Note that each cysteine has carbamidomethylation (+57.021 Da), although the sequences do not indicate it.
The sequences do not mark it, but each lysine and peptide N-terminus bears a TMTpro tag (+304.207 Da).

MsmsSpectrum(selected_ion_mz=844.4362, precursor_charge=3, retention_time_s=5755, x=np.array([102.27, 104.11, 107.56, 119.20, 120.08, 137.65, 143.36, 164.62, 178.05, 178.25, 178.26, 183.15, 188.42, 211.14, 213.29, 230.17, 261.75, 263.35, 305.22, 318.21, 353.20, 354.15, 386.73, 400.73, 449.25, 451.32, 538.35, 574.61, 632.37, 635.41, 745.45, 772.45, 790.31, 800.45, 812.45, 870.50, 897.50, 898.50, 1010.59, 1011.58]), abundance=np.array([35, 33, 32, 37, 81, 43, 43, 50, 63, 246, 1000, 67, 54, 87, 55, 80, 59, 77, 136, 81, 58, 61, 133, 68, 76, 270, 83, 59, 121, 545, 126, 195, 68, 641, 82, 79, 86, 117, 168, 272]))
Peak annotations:
451.32 y1
538.35 y2
635.41 y3
318.21 y3^2
449.25 y5^2
800.45 b5
897.50 b6
1010.59 b7
772.45 a5
120.08 imm(F)
305.22 cleaved tag
Interpretation: EVN[Ammonia-loss]GLPIMESNYFDPSK
Est. probability: 35%
Measured neutral mass: 2530.287 Da

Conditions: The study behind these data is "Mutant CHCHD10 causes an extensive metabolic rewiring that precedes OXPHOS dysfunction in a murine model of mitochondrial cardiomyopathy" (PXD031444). The biological source of the sample is Mus musculus. Sample details: material: heart. Digestion of the proteins employed trypsin. Fragmentation by HCD; spectra measured on Orbitrap Fusion Lumos.